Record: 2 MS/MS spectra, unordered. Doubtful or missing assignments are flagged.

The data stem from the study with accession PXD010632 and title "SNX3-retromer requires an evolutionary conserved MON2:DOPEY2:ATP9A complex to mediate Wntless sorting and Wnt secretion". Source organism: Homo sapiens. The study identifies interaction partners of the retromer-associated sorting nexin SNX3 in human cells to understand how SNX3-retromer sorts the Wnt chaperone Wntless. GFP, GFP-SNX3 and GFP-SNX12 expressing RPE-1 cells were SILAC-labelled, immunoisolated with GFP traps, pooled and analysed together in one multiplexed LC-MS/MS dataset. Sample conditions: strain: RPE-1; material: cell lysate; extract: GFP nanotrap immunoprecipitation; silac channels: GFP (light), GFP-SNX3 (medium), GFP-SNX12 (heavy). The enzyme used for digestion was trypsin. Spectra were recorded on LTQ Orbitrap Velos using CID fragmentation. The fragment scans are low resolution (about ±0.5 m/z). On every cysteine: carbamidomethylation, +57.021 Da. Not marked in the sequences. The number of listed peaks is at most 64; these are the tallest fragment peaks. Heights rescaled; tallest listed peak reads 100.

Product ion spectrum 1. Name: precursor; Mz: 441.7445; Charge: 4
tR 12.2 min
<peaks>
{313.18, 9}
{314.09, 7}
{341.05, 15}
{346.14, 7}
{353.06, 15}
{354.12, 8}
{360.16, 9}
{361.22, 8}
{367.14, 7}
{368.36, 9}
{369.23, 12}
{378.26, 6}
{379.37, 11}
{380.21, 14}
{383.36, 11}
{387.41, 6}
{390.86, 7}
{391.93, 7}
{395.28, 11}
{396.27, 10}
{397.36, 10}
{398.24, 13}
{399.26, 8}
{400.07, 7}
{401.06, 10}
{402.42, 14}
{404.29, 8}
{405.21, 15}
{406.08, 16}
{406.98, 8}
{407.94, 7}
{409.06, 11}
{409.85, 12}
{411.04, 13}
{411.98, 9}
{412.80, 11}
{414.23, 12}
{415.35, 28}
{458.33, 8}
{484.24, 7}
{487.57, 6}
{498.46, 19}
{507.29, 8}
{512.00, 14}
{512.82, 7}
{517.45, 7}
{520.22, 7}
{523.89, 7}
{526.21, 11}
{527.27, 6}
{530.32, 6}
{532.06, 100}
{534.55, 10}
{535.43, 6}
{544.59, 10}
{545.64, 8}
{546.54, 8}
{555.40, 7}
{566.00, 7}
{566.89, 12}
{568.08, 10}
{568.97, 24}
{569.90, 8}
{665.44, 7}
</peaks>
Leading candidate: ALLAYAFALAGNQERR (probable)
Organism: Bos taurus
Peak annotations: b4 at 369.23; b11++ at 532.06

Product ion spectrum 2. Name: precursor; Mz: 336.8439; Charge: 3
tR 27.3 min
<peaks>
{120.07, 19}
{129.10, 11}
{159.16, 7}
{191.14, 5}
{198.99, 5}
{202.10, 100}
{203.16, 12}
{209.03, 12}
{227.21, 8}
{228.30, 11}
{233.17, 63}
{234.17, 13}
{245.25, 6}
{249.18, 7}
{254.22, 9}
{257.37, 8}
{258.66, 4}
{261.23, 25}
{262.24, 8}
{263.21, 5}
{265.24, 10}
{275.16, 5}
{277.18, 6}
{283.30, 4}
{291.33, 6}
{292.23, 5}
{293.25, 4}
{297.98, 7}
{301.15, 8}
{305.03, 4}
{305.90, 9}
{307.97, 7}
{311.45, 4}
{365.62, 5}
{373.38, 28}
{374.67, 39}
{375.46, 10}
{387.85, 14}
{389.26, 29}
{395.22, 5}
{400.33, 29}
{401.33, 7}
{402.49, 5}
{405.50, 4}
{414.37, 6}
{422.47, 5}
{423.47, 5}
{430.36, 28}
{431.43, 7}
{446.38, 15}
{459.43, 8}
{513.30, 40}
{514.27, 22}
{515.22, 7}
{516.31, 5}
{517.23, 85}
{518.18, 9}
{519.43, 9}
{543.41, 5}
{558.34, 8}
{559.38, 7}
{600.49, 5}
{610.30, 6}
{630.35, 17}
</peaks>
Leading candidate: YPM[Oxidation]AVGLNK (possible) or YPQKVMDK (unlikely)
The evidence is split between these peptides.
Peak annotations, assuming the first: y6++ at 301.15; y1-H2O at 129.10; a2 at 233.17; y2 or b2 at 261.23; y7++ or b7++ at 374.67